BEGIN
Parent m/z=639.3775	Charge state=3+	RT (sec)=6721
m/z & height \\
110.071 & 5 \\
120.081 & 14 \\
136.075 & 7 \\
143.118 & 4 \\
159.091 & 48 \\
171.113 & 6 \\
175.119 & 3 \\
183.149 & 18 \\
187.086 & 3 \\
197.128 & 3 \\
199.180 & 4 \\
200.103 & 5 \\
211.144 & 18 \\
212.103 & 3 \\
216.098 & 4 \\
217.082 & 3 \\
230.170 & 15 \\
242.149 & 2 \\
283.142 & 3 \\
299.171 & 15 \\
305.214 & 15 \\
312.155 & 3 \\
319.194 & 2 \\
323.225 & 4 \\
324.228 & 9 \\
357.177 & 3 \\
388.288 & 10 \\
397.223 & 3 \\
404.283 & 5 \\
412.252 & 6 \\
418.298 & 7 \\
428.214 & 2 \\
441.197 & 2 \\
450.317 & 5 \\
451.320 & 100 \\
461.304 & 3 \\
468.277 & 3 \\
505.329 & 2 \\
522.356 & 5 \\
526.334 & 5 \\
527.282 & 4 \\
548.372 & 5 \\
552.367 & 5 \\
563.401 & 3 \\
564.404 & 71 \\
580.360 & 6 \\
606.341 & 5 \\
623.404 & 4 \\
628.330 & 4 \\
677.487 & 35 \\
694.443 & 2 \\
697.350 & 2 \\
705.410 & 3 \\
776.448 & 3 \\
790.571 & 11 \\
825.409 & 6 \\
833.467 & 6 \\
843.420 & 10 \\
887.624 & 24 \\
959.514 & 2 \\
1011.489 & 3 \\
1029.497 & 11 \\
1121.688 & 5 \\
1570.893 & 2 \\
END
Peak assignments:
ion	m/z
y1	451.320
y2	564.404
Imm-W	159.091
y3	677.487
y5	887.624
internal-PL-CO	183.149
internal-PL	211.144
b3	299.171
intact tag	305.214
b9	1029.497
y4	790.571
b8	843.420
internal-PLL	324.228
b4	412.252
b2	171.113
b8-H2O	825.409
internal-AQ	200.103
b5	527.282
b6	628.330
internal-SQ	216.098
a2	143.118
internal-QLD	357.177
internal-DT	217.082
internal-WPL	397.223
b9-H2O	1011.489
internal-QL	242.149
internal-AQLD	428.214
b7-H2O	697.350
Potential peptides:
* VAQLDTSQWPLLLK(+304.21)	99%
Theoretical neutral mass: 1915.1103 Da
Precursor mass error: +0.2 ppm
Matched intensity: 72%
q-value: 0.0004

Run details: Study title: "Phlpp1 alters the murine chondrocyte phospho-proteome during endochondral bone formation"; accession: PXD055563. Derived from Mus musculus. The sample: material: chondrocytes; extract: total protein (unenriched); fraction: 01. Protein cleavage by trypsin. MS instrument: Orbitrap Fusion Lumos.